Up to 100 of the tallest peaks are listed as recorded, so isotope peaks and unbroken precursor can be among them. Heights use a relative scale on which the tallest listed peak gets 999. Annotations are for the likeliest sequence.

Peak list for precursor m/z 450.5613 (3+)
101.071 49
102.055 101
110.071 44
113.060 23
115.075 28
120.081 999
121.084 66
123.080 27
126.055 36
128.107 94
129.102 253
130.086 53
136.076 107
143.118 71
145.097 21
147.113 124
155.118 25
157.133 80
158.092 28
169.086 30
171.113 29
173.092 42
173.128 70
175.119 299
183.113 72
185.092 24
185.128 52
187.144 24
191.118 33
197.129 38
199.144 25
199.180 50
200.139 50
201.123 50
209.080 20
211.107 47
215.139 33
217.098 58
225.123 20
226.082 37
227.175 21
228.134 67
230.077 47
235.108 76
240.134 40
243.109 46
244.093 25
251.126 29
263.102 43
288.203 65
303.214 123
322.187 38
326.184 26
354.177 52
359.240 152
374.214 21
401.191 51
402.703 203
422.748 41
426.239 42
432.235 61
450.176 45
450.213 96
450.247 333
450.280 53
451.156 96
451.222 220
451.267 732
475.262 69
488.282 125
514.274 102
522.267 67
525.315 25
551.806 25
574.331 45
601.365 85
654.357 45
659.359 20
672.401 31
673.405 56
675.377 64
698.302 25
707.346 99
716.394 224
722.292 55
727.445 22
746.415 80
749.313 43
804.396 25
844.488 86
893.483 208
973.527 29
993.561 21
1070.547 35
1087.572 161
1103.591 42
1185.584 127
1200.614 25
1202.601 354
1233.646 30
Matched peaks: 175.12 y1 | 288.20 y2 | 359.24 y3 | 488.28 y4 | 601.37 y5 | 716.39 y6 | 844.49 y7 | 422.75 y7^2 | 973.53 y8 | 1087.57 y9 | 1202.60 y10 | 263.10 b2 | 749.31 b6 | 158.09 y1-17 | 1070.55 y9-17 | 1185.58 y10-17 | 235.11 a2 | 157.13 internal AI-28 | 185.13 internal AI | 226.08 internal NE-18 | 230.08 internal DN | 244.09 internal NE | 102.06 Imm-E | 120.08 Imm-F | 121.08 Imm-F iso1
Putative peptide: FDNEKDLEAIR
Conf.: firm, 99%
PTMs: none
Calculated monoisotopic mass: 1348.6623 Da
Precursor mass error: -0.2 ppm
Cleavages seen: 10 of 10
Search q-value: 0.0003
Order not shown by the fragments: none

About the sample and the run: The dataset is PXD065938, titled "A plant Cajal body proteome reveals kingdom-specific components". Organism(s): Nicotiana benthamiana. Sample details: material: leaf nuclear fractions and isolated Cajal bodies; extract: fluorescence-activated sorted nuclei and particles, crosslink reversed; method: label-free, Orbitrap Exploris 480, top20 HCD; pooled peak list. Protein cleavage by trypsin. Processing: isotope clusters collapsed and converted to charge 1; other peaks left as measured.